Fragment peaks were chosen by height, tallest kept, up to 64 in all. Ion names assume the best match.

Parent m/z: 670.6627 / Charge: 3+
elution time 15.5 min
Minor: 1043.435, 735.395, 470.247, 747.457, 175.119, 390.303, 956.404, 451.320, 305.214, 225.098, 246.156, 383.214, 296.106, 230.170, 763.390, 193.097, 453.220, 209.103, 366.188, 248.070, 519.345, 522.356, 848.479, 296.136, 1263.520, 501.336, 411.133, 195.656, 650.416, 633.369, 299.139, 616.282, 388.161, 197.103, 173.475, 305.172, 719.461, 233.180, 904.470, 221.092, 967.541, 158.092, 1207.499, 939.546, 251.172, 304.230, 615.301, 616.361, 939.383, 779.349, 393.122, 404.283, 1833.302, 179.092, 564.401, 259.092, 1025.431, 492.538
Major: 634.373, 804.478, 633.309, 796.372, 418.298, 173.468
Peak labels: 175.119 y1 +R | 246.156 y2 +A | 383.214 y3 +H | 470.247 y4 +S | 633.309 y5 +Y | 796.372 y6 +Y | 956.404 y7 +C(+57.02) | 1043.435 y8 +S | 1263.520 y10 +GY | 418.298 b1 +(+304.21)-I | 519.345 b2 +T | 634.373 b3 +D | 747.457 b4 +L | 804.478 b5 +G | 967.541 b6 +Y | 158.092 y1-NH3 | 366.188 y3-NH3 | 453.220 y4-NH3 | 615.301 y5-H2O | 616.282 y5-NH3 | 779.349 y6-NH3 | 939.383 y7-NH3 | 1025.431 y8-H2O | 501.336 b2-H2O | 616.361 b3-H2O | 390.303 a1 | 719.461 a4 | 939.546 a6 | 193.097 int GY-CO | 197.103 int SH-CO | 209.103 int HA | 221.092 int GY | 225.098 int SH | 248.070 int SC(+57.02) | 296.136 int SHA | 388.161 int YSH | 393.122 int YSC(+57.02)-H2O | 411.133 int YSC(+57.02) | 305.214 cleaved tag
Proposed sequence: (+304.21)-ITDLGYSC(+57.02)YYSHAR
Estimated probability: 0.99
Modified residues: an iTRAQ 8-plex tag on the N-terminus and carbamidomethylation on C8
Precursor error: +2.1 ppm
Intensity explained: 75%
Protein match: ATP-dependent RNA helicase DHH1 (DHH1, P39517)
Position in protein: 303-316
Neutral mass: 2008.966 Da
Order taken from the database: none

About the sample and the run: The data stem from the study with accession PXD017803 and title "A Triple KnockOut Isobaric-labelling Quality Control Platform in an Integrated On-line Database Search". Organism of origin: Saccharomyces cerevisiae. The digest was prepared with trypsin. Frag. method: HCD.